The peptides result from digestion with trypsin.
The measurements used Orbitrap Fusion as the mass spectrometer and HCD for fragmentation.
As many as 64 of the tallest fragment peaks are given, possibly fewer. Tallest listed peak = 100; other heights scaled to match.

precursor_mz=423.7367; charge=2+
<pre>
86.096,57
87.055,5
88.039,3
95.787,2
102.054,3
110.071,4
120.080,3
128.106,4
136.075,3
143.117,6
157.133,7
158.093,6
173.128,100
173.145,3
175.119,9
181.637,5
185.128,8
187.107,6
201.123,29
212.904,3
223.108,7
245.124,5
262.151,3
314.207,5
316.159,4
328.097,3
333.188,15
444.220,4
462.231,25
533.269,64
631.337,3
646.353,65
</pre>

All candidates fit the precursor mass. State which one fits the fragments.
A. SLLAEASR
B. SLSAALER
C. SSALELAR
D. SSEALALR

Option A: SLLAEASR. Matched b and y ion counts: 8 for A, 3 for B, 1 for C and 1 for D.

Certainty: 0.99
Fragment matches:
- 175.119: y1
- 262.151: y2
- 333.188: y3
- 462.231: y4
- 533.269: y5
- 646.353: y6
- 201.123: b2
- 314.207: b3
- 158.093: y1-NH3
- 245.124: y2-NH3
- 316.159: y3-NH3
- 444.220: y4-H2O
- 223.108: y4-NH3++
- 173.128: a2
- 157.133: internal LA-CO
- 185.128: internal LA
- 86.096: immonium L/I
- 102.054: immonium E